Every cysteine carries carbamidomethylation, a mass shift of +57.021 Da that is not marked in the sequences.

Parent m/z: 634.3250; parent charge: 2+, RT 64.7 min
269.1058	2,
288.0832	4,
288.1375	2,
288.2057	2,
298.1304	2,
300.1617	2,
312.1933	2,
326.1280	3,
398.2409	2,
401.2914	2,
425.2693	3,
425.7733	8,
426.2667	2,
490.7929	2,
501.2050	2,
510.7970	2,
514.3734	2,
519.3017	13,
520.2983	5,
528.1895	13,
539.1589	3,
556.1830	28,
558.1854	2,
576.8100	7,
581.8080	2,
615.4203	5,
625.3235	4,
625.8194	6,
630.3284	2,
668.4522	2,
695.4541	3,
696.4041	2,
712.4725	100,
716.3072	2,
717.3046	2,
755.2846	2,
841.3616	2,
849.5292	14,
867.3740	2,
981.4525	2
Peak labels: 288.2057 is y2+, 312.1933 is int(TPL), 401.2914 is y3+, 514.3734 is y4+, 556.1830 is b4+, 625.3235 is prec-H2O++, 625.8194 is prec-NH3++, 695.4541 is y6-NH3+, 712.4725 is y6+, 867.3740 is b7+
Candidates: {"M[+15.9949]TCFTPLLIR": "50%", "M[+15.9949]TCFPTLLIR": "10%", "anything else": "40%"}
The peaks leave doubt about the order of one residue pair.
Observed mass: 1266.635 Da

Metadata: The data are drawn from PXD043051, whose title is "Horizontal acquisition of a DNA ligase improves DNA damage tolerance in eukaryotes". Organism(s): Adineta vaga. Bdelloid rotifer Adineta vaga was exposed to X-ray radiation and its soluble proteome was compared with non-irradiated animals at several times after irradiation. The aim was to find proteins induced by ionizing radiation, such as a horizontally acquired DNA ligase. Recorded for this sample: material: whole animal soluble protein extract. The peptides result from digestion with trypsin. Tandem mass spectra were obtained on timsTOF Pro.